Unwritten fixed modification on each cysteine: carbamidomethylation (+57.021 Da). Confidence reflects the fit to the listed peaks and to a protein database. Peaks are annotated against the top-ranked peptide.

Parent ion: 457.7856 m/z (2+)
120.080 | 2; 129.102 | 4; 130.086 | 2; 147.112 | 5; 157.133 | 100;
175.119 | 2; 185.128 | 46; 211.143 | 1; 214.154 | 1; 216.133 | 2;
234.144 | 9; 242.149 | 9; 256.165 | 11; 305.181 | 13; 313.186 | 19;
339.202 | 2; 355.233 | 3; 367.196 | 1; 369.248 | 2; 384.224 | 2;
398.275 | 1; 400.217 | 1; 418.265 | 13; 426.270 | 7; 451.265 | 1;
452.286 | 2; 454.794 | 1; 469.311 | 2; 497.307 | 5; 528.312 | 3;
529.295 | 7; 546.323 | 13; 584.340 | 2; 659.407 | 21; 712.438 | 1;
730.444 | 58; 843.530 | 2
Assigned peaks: y1 (147.112), y2 (234.144), y3 (305.181), y4 (418.265), y5 (546.323), y6 (659.407), y7 (730.444), y8 (843.530), b2 (185.128), b3 (256.165), b4 (369.248), b5 (497.307), y1-H2O (129.102), y1-NH3 (130.086), y2-H2O (216.133), y5-H2O (528.312), y5-NH3 (529.295), y7-H2O (712.438), a2 (157.133), a5 (469.311), int LQ-CO (214.154), int LQ (242.149), int ALQ (313.186), int LQL (355.233), int QLAS (400.217), int LALQ (426.270)
Putative peptide: ALALQLASK
Conf.: 0.99
Mods: none
Calculated monoisotopic mass: 913.5597 Da
Precursor error: -3.3 ppm
Matched intensity: 95%
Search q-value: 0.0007
Neutral mass: 913.557 Da

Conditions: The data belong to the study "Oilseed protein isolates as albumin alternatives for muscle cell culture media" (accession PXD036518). The enzyme used for digestion was trypsin. Instrument and fragmentation method: Orbitrap Exploris 480, HCD.